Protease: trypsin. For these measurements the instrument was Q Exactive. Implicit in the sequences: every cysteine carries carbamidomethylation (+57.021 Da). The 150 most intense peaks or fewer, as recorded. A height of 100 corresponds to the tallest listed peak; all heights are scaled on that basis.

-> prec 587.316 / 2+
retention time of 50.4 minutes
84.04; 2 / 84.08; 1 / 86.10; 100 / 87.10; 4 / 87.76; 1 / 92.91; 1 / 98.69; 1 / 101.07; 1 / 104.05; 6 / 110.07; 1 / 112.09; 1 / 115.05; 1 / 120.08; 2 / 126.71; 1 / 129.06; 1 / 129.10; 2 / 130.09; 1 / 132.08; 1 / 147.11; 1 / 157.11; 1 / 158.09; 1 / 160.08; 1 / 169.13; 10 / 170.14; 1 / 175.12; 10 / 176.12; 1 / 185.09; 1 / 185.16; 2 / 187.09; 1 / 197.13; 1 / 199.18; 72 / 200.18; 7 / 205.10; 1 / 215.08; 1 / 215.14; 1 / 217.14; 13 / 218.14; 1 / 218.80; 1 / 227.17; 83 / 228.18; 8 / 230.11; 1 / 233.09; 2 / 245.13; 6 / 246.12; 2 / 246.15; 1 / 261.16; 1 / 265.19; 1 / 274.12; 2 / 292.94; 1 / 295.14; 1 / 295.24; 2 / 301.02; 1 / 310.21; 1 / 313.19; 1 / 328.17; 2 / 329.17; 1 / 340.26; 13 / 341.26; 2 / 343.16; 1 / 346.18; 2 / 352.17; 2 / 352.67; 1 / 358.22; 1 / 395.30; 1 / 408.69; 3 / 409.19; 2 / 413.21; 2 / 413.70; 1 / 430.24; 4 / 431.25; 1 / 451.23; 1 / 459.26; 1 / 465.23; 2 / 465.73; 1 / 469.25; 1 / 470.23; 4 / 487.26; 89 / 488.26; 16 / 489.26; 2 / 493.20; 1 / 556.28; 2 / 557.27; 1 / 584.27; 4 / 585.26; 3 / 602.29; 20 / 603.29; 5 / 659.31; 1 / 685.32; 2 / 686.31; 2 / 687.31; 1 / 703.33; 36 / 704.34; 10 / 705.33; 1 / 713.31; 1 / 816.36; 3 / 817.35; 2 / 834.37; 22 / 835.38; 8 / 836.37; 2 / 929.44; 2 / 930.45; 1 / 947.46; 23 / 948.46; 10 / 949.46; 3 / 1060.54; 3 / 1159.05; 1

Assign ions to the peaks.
[(175.12, "y1"), (246.15, "y2"), (430.24, "y4"), (487.26, "y5"), (602.29, "y6"), (703.33, "y7"), (352.17, "y7^2"), (834.37, "y8"), (947.46, "y9"), (1060.54, "y10"), (227.17, "b2"), (340.26, "b3"), (157.11, "y1-H2O"), (158.09, "y1-NH3"), (413.21, "y4-NH3"), (469.25, "y5-H2O"), (470.23, "y5-NH3"), (584.27, "y6-H2O"), (585.26, "y6-NH3"), (685.32, "y7-H2O"), (686.31, "y7-NH3"), (343.16, "y7-H2O^2"), (816.36, "y8-H2O"), (817.35, "y8-NH3"), (408.69, "y8-H2O^2"), (465.23, "y9-H2O^2"), (199.18, "a2"), (185.09, "internal-PS"), (205.10, "internal-MT-CO"), (215.08, "internal-MT-H2O"), (217.14, "internal-LM-CO"), (233.09, "internal-MT"), (245.13, "internal-LM"), (328.17, "internal-LMT-H2O"), (346.18, "internal-LMT"), (358.22, "internal-LLM"), (459.26, "internal-LLMT"), (86.10, "imm(L/I)"), (104.05, "imm(M)"), (112.09, "imm(R-NH3)"), (87.10, "imm(L/I)+i"), (176.12, "y1+i"), (200.18, "a2+i"), (218.14, "internal-LM-CO+i"), (228.18, "b2+i"), (329.17, "internal-LMT-H2O+i"), (341.26, "b3+i"), (352.67, "y7^2+i"), (409.19, "y8-H2O^2+i"), (465.73, "y9-H2O^2+i"), (488.26, "y5+i"), (489.26, "y5+2i"), (603.29, "y6+i"), (687.31, "y7-NH3+i"), (704.34, "y7+i"), (705.33, "y7+2i"), (835.38, "y8+i"), (948.46, "y9+i"), (949.46, "y9+2i")]

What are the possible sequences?
* ILLMTN[+0.9840]GPSAR: 99%

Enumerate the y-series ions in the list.
y1, y2, y4, y5, y6, y7, y8, y9 and y10.

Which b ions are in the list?
b2 and b3.

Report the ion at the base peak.
Peak m/z 86.10 -> imm(L/I): the immonium ion of leucine or isoleucine.

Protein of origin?
ABC transporter, ATP-binding protein NrtD (NITMOv2_1273, A0A0K2G9Q5), residues 209 to 219.